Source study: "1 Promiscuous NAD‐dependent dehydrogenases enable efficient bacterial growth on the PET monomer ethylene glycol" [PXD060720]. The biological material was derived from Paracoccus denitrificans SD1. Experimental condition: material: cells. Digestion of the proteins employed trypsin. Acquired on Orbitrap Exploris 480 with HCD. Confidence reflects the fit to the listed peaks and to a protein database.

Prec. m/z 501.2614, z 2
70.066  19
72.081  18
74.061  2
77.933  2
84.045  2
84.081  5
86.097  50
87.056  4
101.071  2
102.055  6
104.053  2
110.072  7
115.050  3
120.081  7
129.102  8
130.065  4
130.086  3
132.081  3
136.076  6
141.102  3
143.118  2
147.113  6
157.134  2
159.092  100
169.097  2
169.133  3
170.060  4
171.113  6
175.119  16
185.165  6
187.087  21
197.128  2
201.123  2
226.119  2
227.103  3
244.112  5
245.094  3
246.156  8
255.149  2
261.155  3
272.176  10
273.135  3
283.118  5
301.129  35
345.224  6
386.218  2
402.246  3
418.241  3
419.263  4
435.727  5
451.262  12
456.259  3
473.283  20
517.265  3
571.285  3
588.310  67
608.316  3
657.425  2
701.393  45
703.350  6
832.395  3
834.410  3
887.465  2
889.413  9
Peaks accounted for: y1 +R (175.119), y2 +A (246.156), y3 +V (345.224), y4 +Q (473.283), y5 +D (588.310), y6 +I (701.393), y7 +W (887.465), b2 +GG (115.050), b3 +W (301.129), y4-NH3 (456.259), y5-NH3 (571.285), y7-NH3++ (435.727), b3-H2O (283.118), a2 (87.056), a3 (273.135), imm. V (72.081), imm. Q-NH3 (84.045), imm. L/I (86.097), imm. Q (101.071), imm. W (159.092)
Match: GGWIDQVAR, confident, 99%
Mass error: -0.8 ppm
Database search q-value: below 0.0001
Protein: Binding-protein-dependent transport systems inner membrane component (Pden_1249, A1B1G0)
Organism: Paracoccus denitrificans
Neutral mass: 1000.508 Da
Residues whose order the peaks leave open: none
Probable co-eluting peptide: LGEWDLNR/2 at m/z 501.75, with b2 (171.113), y3 (402.246), y5 (703.350), y6 (832.395), y7 (889.413)